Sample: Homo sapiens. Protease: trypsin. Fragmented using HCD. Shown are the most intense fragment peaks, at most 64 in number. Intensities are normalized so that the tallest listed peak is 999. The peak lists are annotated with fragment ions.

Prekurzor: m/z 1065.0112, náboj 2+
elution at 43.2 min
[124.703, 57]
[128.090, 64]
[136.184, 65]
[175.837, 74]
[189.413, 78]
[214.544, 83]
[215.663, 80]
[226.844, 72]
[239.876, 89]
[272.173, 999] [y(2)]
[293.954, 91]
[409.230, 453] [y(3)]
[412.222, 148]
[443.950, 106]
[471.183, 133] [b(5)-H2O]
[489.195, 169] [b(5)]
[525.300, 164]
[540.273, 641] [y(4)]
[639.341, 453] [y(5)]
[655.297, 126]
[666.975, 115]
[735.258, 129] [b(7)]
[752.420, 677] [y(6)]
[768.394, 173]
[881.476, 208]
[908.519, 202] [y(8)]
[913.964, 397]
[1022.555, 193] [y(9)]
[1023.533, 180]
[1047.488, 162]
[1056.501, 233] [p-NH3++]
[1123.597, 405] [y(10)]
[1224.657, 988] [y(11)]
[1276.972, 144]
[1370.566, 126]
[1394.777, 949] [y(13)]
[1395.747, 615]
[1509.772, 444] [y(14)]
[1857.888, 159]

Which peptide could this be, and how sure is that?
TSDGQMDGLTTNGVLVMHPR
Certainty: high

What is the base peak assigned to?
Peak m/z 272.173 -> y(2): the last 2 residues (PR), charge 1+.

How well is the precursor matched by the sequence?
The m/z calculates to 1065.0093, so the error is +1.7 ppm.

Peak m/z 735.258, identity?
The identity of the m/z 735.258 peak is b(7): the first 7 residues (TSDGQMD), charge 1+.

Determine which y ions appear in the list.
y2, y3, y4, y5, y6, y8, y9, y10, y11, y13 and y14.